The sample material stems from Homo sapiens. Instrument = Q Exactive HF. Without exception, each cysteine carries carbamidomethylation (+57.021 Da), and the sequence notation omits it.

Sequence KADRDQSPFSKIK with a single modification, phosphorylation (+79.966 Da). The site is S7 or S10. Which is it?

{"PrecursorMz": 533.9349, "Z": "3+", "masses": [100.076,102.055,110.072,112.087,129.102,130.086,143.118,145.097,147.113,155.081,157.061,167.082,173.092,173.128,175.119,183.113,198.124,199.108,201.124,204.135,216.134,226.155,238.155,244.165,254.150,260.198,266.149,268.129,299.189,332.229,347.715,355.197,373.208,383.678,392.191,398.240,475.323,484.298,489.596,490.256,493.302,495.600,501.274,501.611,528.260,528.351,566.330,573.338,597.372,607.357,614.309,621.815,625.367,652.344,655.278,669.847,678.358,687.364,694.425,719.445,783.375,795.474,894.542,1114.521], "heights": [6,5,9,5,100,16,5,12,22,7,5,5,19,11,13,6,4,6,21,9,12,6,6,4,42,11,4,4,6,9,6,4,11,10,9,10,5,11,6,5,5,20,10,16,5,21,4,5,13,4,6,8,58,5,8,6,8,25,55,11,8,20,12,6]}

Take y4+ at 475.323 and y6+ at 719.445: this evidence fits S7 and not S10. So it is S7: KADRDQS(ph)PFSKIK.

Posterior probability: 99%
Identified fragments:
- 112.087: R-NH3 immonium
- 129.102: y1-H2O+
- 130.086: y1-NH3+
- 147.113: y1+
- 183.113: b2-NH3+
- 260.198: y2+
- 392.191: b7-H3PO4++
- 475.323: y4+
- 501.274: precursor-H3PO4+++
- 501.611: precursor-H3PO4+++ isotope
- 528.260: precursor-NH3+++
- 621.815: b11-H3PO4++
- 678.358: b12-H3PO4++
- 687.364: y12-H3PO4++
- 719.445: y6+
- 783.375: b7-H3PO4+
- 1114.521: b10-H3PO4+